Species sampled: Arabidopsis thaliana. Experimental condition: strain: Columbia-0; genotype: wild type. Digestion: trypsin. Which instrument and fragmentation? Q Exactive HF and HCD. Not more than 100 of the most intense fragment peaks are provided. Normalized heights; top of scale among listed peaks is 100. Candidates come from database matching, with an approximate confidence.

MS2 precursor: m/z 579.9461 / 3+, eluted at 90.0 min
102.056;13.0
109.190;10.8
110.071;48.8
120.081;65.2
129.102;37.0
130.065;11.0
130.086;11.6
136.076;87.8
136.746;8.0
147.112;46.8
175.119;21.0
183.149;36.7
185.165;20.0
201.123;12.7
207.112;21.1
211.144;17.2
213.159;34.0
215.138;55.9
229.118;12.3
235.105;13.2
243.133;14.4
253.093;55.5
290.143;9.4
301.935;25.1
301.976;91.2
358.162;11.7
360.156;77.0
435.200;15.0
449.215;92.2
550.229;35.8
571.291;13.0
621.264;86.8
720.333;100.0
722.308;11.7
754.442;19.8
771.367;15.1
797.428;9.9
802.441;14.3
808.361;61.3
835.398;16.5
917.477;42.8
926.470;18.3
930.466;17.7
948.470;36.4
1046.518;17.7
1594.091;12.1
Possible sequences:
1. HDPVPFDPLVADMER - firm
Modifications: none
Theoretical neutral mass: 1736.8192 Da
Mass error: -1.6 ppm
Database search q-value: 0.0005
Neutral mass: 1736.816 Da
Order not fixed by the main ion series: H1-D2, P3-V4, P5-D7, P8-L9, M13-E14
Peaks accounted for: 102.056 imm. E, 110.071 imm. H, 120.081 imm. F, 175.119 y1, 253.093 b2, 360.156 internal PFD, 435.200 y3, 449.215 b4, 550.229 y4, 621.264 y5, 720.333 y6, 808.361 b7, 930.466 y8